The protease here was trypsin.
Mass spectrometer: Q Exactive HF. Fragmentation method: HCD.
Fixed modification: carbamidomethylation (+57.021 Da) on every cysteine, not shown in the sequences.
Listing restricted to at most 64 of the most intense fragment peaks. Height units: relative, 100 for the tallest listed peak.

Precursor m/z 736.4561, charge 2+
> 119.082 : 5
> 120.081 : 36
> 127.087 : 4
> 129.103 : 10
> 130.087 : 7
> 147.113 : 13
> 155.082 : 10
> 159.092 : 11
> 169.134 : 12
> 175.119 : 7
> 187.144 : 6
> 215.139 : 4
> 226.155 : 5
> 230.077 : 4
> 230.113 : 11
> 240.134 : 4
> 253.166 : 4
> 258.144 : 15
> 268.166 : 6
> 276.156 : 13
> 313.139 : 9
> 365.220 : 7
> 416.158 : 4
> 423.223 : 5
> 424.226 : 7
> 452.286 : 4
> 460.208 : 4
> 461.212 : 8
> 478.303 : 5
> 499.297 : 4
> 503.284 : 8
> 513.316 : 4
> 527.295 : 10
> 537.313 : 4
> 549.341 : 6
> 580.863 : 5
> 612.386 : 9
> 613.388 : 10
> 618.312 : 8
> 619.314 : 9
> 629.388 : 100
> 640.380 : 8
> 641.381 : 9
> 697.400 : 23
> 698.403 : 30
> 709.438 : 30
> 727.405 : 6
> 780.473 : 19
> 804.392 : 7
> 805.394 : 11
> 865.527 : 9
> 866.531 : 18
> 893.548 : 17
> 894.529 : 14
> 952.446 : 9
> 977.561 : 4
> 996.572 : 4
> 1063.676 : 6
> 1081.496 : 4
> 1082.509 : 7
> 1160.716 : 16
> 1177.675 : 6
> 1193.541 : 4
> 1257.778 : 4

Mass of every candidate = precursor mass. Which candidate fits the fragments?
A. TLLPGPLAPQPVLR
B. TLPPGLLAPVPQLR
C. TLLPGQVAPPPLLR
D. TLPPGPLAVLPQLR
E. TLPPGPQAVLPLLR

Answer: B

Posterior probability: 99%
Peak annotations:
- 629.39: y12^2
- 709.44: y6
- 780.47: y7
- 1160.72: y11
- 612.39: y5
- 175.12: y1
- 365.22: internal LPPG
- 187.14: a2
- 549.34: internal PPGLLA
- 268.17: internal PGL
- 580.86: y11^2
- 478.30: internal PPGLL
- 452.29: internal PGLLA
- 1257.78: y12
- 215.14: b2
- 513.32: y4